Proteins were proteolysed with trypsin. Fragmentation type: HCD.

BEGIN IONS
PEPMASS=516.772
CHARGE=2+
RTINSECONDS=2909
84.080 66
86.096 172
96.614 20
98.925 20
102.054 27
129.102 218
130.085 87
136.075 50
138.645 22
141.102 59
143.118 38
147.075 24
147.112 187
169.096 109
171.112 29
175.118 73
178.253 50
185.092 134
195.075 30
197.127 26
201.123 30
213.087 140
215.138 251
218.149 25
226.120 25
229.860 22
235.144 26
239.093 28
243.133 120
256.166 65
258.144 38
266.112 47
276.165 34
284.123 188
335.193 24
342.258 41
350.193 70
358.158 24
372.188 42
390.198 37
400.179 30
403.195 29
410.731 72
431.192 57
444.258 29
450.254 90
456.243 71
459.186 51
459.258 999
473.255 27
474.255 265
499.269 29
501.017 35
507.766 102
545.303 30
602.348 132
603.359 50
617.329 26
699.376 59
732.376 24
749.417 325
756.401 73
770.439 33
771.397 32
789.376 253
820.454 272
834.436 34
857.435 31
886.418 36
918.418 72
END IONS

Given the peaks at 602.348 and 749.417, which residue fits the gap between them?
Observed difference: 147.069. Matching residue: phenylalanine (F). Residue mass: 147.068.

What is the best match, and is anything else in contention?
* DPAFKPTEK: very strong, 99%

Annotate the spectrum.
immonium K-NH3 (84.08), immonium E (102.05), y1-H2O+ (129.10), y1-NH3+ (130.09), int(PA-CO) (141.10), y1+ (147.11), int(PA) (169.10), a2+ (185.09), b2-H2O+ (195.08), b2+ (213.09), y2-H2O+ (258.14), b3-H2O+ (266.11), b3+ (284.12), a4+ (403.20), y7++ (410.73), b4+ (431.19), int(PAFK) (444.26), y8-H2O++ (450.25), y4-H2O+ (456.24), y8++ (459.26), y4+ (474.26), parent-H2O++ (507.77), y5+ (602.35), y6+ (749.42), y7+ (820.45)

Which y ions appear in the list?
y1, y4, y5, y6, y7 and y8.

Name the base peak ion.
mz=459.258; ion=y8++; description=the last 8 residues (PAFKPTEK), charge 2+